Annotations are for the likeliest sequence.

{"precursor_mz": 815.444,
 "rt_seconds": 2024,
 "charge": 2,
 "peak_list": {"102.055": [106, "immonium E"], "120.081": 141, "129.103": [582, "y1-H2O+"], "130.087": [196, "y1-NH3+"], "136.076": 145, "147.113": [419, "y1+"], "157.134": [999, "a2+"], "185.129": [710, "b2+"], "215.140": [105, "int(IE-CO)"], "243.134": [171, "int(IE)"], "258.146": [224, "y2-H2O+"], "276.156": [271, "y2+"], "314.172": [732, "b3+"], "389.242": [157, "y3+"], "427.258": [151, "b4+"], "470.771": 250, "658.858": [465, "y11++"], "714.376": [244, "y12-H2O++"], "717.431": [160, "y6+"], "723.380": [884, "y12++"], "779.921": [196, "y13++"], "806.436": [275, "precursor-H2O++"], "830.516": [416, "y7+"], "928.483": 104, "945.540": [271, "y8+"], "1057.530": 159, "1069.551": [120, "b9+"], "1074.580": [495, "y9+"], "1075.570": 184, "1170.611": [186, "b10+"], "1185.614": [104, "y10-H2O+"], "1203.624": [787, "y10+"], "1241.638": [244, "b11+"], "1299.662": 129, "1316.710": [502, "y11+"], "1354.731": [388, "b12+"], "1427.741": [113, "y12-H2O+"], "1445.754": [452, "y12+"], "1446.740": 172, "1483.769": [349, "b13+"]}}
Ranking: {"AIELEEDLRTALEK": "99%"}
Mods: none; Molecular formula: C70H120N18O26; Monoisotopic mass: 1628.8621 Da; From protein: tRNA pseudouridine synthase Pus10 (pus10, Q6M124); Protein positions: 42-55; Taxon: Methanococcus maripaludis; Stretches of unproven order: none

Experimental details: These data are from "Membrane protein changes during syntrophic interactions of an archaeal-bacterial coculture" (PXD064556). Species in the dataset: Nitratidesulfovibrio vulgaris str. Hildenborough and Methanococcus maripaludis S2. Digestion protease: trypsin. Mass spectrometer Orbitrap Exploris 480, fragmentation HCD.